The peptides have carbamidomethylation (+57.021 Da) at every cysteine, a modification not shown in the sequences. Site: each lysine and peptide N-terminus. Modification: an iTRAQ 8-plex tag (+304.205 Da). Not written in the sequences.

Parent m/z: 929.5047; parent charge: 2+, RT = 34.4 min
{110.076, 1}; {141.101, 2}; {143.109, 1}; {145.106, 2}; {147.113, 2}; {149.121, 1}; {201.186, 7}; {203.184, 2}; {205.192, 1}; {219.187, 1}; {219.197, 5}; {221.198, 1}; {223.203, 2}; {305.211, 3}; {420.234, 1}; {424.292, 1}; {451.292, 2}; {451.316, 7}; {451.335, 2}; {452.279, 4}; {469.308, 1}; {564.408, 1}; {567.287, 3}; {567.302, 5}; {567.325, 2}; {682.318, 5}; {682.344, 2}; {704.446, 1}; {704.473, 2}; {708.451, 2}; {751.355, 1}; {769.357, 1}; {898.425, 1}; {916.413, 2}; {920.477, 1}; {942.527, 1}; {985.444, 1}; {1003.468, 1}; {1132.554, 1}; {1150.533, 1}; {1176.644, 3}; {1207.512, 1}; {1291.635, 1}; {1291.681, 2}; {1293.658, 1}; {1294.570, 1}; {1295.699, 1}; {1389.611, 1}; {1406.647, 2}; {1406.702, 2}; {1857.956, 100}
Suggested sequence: FDDSFSFGSIK (0.99)
Modifications: only the fixed ones | Formula: C72[13C]14H128N18[15N]2O25 | Monoisotopic mass: 1856.9770 Da | Precursor mass error: +9.6 ppm | Bonds covered: 9 of 10 | Observed mass: 1856.995 Da | Residues whose order the peaks leave open: G8-S9
Fragment matches: y1 = 451.32 | y2 = 564.41 | y4 = 708.45 | y8 = 1176.64 | y9 = 1291.68 | y10 = 1406.70 | b1 = 452.28 | b2 = 567.30 | b3 = 682.34 | b4 = 769.36 | b5 = 916.41 | b6 = 1003.47 | b7 = 1150.53 | b9 = 1294.57 | b4-H2O = 751.36 | b5-H2O = 898.43 | b6-H2O = 985.44 | a1 = 424.29 | prec-H2O++ = 920.48 | cleaved tag = 305.21

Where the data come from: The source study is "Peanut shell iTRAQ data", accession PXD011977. This one is from Arachis hypogaea. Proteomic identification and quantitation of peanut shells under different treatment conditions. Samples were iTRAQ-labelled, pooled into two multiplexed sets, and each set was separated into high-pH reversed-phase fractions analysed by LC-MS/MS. Experimental condition: run type: fraction series; material: shell; extract: high-pH reversed-phase peptide fraction; itraq channels: mixed treatment conditions. Digestion: trypsin. Data acquired on TripleTOF 5600.